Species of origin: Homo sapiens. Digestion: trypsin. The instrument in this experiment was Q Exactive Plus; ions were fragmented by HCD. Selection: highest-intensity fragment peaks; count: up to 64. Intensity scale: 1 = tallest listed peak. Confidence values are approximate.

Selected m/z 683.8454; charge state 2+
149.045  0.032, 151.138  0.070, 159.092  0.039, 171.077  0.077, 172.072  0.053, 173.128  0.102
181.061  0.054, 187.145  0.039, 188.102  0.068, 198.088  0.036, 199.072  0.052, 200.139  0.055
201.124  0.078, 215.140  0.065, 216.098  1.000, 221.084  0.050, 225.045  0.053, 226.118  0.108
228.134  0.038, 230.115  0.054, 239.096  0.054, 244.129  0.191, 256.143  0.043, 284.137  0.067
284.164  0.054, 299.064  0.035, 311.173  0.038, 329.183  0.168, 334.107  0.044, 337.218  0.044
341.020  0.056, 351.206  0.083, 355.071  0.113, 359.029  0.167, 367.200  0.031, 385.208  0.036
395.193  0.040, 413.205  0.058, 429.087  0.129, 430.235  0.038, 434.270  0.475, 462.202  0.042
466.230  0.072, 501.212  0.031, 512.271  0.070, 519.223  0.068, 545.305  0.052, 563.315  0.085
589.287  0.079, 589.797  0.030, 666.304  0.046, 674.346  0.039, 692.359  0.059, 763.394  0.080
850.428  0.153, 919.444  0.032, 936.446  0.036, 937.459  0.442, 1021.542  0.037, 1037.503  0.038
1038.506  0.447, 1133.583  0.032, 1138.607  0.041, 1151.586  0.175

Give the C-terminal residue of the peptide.
K = lysine.

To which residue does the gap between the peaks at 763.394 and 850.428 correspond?
The gap amounts to 87.034; the matching residue is serine (S) at residue mass 87.032.

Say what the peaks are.
151.14: y1 +K[+4.0251], 337.22: y2 +W, 434.27: y3 +P, 563.32: y4 +E, 692.36: y5 +E, 763.39: y6 +A, 850.43: y7 +S, 937.46: y8 +S, 1038.51: y9 +T, 1151.59: y10 +L, 216.10: b2 +TN, 329.18: b3 +L, 430.24: b4 +T, 545.31: y4-18, 674.35: y5-18, 919.44: y8-18, 1133.58: y10-18, 198.09: b2-18, 199.07: b2-17, 311.17: b3-18, 413.21: b4-17, 188.10: a2, 187.15: int LT-28, 200.14: int NL-28, 215.14: int LT, 228.13: int NL, 256.14: int PW-28, 284.14: int PW, 159.09: immonium W

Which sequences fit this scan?
TNLTSSAEEPWK[+4.0251]
Probability correct: 99%

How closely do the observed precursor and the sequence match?
The theoretical value, m/z 683.8430, yields a relative error of +3.5 ppm.

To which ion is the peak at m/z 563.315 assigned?
m/z 563.315 is y4: the last 4 residues (EPWK), charge 1+.

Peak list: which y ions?
y1, y2, y3, y4, y5, y6, y7, y8, y9 and y10.